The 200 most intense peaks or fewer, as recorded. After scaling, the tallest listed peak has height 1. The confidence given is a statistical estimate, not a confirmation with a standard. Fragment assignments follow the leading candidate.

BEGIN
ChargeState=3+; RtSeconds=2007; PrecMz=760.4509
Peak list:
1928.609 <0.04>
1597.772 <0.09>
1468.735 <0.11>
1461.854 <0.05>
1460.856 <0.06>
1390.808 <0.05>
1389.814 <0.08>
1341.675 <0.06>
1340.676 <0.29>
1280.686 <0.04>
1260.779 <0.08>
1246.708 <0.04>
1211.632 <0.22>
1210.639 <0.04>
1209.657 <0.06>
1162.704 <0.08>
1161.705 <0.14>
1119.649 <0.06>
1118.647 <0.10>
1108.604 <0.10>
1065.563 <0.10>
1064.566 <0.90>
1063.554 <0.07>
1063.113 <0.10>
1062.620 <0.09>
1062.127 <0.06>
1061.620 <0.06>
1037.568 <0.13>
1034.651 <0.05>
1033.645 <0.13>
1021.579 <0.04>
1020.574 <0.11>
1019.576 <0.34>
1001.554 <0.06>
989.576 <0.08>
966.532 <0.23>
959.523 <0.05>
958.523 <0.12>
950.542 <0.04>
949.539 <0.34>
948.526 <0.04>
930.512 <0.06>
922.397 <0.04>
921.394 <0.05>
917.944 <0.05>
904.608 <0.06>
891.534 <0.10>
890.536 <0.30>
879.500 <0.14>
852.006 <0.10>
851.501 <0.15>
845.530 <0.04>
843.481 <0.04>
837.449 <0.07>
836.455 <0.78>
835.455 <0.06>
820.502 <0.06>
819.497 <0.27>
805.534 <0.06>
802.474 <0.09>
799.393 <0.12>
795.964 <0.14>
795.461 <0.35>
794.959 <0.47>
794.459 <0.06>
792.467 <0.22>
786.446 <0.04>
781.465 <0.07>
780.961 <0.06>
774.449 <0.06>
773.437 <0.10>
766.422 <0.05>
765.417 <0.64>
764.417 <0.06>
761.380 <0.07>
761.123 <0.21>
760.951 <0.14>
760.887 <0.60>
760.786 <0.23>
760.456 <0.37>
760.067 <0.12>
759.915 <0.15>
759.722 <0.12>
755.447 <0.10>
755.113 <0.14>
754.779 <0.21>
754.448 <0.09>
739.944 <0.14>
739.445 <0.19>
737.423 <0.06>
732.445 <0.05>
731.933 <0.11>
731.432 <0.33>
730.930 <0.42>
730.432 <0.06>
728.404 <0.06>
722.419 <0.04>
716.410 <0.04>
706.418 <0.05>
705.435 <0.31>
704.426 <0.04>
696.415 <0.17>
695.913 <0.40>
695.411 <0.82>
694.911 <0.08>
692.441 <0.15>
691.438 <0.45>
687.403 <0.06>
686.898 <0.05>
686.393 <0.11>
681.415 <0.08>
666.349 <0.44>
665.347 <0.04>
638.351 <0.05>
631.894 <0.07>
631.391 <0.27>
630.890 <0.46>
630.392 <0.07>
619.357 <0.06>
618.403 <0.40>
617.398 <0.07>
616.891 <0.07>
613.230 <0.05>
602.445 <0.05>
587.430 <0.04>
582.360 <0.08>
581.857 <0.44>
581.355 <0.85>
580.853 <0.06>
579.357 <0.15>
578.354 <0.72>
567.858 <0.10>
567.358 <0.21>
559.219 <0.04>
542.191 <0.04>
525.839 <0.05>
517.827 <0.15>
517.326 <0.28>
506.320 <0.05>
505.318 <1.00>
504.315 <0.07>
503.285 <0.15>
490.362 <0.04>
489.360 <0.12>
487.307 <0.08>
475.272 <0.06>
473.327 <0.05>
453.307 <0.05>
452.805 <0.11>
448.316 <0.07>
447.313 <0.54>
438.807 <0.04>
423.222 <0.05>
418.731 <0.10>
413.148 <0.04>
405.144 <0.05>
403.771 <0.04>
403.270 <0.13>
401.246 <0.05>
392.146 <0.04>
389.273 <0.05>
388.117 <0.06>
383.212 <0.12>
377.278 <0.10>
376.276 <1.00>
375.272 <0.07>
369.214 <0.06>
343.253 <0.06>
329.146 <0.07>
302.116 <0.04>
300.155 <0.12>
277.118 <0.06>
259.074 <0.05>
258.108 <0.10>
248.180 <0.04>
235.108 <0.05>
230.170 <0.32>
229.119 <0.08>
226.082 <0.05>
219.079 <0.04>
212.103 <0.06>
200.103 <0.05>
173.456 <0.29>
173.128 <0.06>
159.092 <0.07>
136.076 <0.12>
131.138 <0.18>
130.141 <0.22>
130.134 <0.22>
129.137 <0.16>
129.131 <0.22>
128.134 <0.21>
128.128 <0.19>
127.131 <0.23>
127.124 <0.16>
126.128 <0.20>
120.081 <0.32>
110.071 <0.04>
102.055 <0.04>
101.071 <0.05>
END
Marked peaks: y1 376.276, y2 447.313, y3 578.354, y4 691.438, y5 819.497, y6 890.536, y7 1019.576, y8 1118.647, y9 1246.708, b1 587.430, b3 805.534, b3++ 403.270, b4 904.608, b4++ 452.805, b5 1033.645, b5++ 517.326, b6 1161.705, b6++ 581.355, b7 1260.779, b7++ 630.890, b8 1389.814, b8++ 695.411, b9 1460.856, b9++ 730.930, b10++ 794.959, b11++ 851.501, y5-NH3 802.474, b9-NH3++ 722.419, b10-NH3++ 786.446, p-H2O+++ 754.448, p-NH3+++ 754.779, p+++ 760.456, internal AQ 200.103, internal VE 229.119, internal EQ 258.108, internal VEA 300.155, internal EAQ 329.146, immonium Q 101.071, immonium E 102.055, immonium F 120.081, cleaved tag 230.170, reporter ion 126.128, reporter ion 127.124, reporter ion 127.131, reporter ion 128.128, reporter ion 128.134, reporter ion 129.131, reporter ion 129.137, reporter ion 130.134, reporter ion 130.141, reporter ion 131.138, y1 13C 377.278, b3++ 13C 403.771, y2 13C 448.316, b4++ 13C 453.307, b5++ 13C 517.827, y3 13C 579.357, b6++ 13C 581.857, b6++ 13C2 582.360, b7++ 13C 631.391, b7++ 13C2 631.894, y4 13C 692.441, b8++ 13C 695.913, b8++ 13C2 696.415, b9++ 13C 731.432, b9++ 13C2 731.933, p-NH3+++ 13C 755.113, p-NH3+++ 13C2 755.447, p+++ 13C 760.786, p+++ 13C2 761.123, b10++ 13C 795.461, b10++ 13C2 795.964, y5 13C 820.502, b11++ 13C 852.006, y6 13C 891.534, y7 13C 1020.574, y7 13C2 1021.579, b5 13C 1034.651, y8 13C 1119.649, b6 13C 1162.704, b8 13C 1390.808, b9 13C 1461.854
Leading candidate: [TMT6plex]-K[TMT6plex]AFVEQVEAQLMAK[TMT6plex]
ID confidence: high, 99%
Runners-up: none
Formula: C95[13C]12H178N21[15N]3O27S
Explained intensity: 54%
Cleavages seen: 12 of 13
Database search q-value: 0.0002
Precursor neutral mass: 2278.331 Da
Residues whose order the peaks leave open: A2-F3

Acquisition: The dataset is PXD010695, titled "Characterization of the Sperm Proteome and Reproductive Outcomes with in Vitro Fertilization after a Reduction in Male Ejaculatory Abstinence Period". organism=Homo sapiens. Sample details: material: sperm from semen; clinical group: normal. Protease for the digest: trypsin. Mass spectrometer: Orbitrap Fusion. Fragmentation method: HCD.